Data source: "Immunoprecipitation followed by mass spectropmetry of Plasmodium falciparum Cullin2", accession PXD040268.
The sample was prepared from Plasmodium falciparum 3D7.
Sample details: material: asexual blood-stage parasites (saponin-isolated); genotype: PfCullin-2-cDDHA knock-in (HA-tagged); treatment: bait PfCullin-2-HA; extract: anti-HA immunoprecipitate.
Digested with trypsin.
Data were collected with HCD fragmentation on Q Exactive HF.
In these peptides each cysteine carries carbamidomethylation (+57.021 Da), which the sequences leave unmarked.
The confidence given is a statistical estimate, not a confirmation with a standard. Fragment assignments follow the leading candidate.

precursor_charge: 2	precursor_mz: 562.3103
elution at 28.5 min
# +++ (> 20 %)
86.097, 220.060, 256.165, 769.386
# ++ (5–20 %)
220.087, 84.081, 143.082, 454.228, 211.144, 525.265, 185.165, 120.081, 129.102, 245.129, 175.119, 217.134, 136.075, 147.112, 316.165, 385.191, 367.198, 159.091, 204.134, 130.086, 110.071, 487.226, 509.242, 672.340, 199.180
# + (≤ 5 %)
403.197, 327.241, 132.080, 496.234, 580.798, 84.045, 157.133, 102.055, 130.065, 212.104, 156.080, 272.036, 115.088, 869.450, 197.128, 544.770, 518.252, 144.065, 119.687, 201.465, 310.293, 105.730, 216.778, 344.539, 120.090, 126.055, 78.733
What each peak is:
y1: 147.112
y2: 204.134
y3: 367.198
y4: 454.228
y5: 525.265
y6: 672.340
y7: 769.386
b2: 143.082
b3: 256.165
y1-H2O: 129.102
y1-NH3: 130.086
a2: 115.088
internal VP: 197.128
internal PF-CO: 217.134
internal PF: 245.129
internal PFA: 316.165
internal PFAS: 403.197
Imm-K-NH3: 84.081
Imm-L/I: 86.097
Imm-F: 120.081
Imm-Y: 136.075
Assignment: AALVPFASYGK
Confidence in the match: 99%
Mods: none
Share of listed intensity explained: 60%
From protein: Uncharacterized protein STEVOR D100-2 (STEVOR D100-2, O96490)
Protein positions: 194-204
Observed mass: 1122.606 Da
Residues the ladder does not order: none